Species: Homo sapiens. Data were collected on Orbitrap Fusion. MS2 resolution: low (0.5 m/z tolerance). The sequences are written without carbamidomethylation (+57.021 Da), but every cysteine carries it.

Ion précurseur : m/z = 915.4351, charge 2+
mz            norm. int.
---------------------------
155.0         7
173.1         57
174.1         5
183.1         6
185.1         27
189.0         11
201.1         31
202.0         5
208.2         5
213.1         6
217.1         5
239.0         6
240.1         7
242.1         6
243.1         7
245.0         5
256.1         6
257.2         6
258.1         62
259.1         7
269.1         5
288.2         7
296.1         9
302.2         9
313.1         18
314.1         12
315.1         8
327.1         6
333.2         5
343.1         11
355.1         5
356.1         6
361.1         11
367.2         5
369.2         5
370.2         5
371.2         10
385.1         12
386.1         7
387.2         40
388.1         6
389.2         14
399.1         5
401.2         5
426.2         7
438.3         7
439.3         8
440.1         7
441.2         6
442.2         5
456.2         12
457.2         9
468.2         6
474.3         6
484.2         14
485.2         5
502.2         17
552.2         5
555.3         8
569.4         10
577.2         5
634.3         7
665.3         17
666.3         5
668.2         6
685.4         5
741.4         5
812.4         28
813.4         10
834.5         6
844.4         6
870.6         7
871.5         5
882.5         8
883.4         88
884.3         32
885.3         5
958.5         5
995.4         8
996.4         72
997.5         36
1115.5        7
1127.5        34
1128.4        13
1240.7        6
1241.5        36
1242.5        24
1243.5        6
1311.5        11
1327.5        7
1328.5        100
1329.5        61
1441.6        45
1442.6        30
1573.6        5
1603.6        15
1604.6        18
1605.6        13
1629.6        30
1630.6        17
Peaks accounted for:
y1 185.1
y2 256.1
y3 387.2
y5 665.3
y6 812.4
y7 883.4
y8 996.4
y9 1127.5
y10 1241.5
y11 1328.5
y12 1441.6
y14 1629.6
b2 201.1
b3 258.1
b4 389.2
b8 834.5
y2-NH3 239.0
y3-H2O 369.2
y3-NH3 370.2
y9-H2O++ 555.3
b2-H2O 183.1
b3-H2O 240.1
b4-H2O 371.2
b7-H2O 685.4
a2 173.1
a4 361.1
a5 474.3
y4-H2O or b5-H2O 484.2
y4 or b5 502.2
y11-NH3 or b12-NH3 1311.5
y3 isotope 388.1
y5 isotope 666.3
y6 isotope 813.4
y7 isotope 884.3
y8 isotope 997.5
y9 isotope 1128.4
y10 isotope 1242.5
y11 isotope 1329.5
y12 isotope 1442.6
y14 isotope 1630.6
Peptide call: TVGMLSNMIAFYDMAR[+10.0083]
ID confidence: 99%
PTMs: a heavy SILAC label on R16
Molecular formula: C73[13C]6H126N16[15N]4O23S3
Theoretical neutral mass: 1828.8550 Da
Error: +0.4 ppm
Intensity explained: 70%
Bonds covered: 13 of 15